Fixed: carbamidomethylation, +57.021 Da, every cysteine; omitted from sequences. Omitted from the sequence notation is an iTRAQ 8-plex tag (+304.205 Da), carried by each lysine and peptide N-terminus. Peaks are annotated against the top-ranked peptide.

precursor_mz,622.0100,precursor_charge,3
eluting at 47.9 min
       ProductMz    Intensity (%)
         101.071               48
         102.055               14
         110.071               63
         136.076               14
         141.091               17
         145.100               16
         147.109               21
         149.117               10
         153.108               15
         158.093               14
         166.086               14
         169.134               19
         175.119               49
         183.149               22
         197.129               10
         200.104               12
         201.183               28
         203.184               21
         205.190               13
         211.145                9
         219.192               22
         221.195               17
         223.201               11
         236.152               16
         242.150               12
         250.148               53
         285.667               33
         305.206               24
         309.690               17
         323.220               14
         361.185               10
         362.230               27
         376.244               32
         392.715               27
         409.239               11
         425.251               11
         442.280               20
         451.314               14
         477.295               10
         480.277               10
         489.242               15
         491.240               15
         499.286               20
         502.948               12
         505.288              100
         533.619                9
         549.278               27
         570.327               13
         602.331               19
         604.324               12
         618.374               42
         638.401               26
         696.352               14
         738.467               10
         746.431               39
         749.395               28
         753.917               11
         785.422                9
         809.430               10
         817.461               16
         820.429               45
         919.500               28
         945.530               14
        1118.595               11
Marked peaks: 175.119 (y1), 361.185 (y3), 489.242 (y4), 602.331 (y5), 749.395 (y6), 820.429 (y7), 919.500 (y8), 1118.595 (y10), 376.244 (b1), 505.288 (b2), 618.374 (b3), 746.431 (b4), 817.461 (b5), 945.530 (b6), 158.093 (y1-NH3), 477.295 (a2), 101.071 (imm. Q), 102.055 (imm. E)
Shortlist:
  AELQAQVAFLQGER 0.99
Mods: only the fixed ones
Formula: C75[13C]7H134N23[15N]O25
Protein match: Striatin-4 (STRN4, A0A452F8W9)
Location: 92-105
Taxon: Capra hircus
Stretches of unproven order: G12-E13

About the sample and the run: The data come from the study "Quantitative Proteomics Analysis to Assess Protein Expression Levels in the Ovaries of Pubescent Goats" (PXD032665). Species of origin: Capra hircus. Sample details: strain: Anhui white goat; material: ovary; itraq mix: prepubertal and pubertal ovaries. enzyme=trypsin. The instrument used was Q Exactive HF.